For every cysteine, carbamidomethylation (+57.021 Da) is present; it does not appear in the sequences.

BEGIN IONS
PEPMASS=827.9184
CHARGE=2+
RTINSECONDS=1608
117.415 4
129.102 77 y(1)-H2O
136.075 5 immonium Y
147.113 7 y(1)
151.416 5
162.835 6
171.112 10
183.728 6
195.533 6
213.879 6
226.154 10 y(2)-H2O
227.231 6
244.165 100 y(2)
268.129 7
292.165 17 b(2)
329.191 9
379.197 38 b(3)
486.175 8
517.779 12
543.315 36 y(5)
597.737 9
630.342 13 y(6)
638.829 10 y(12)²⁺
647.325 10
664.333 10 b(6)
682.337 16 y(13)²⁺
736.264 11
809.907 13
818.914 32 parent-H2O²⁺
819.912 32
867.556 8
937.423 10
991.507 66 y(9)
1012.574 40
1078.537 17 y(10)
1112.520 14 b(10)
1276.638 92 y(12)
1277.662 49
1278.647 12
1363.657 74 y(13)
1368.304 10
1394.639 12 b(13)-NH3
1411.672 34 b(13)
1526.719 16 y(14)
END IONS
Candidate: KYSPTSPTYSPTTPK (0.99)
Formula: C75H115N17O25 | Error: -1.7 ppm | Explained intensity: 71% | Bonds covered: 9 of 14 | Protein's organism: Homo sapiens | Measured neutral mass: 1653.822 Da

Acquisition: Sample origin: Homo sapiens. Note that fragmentation was by HCD.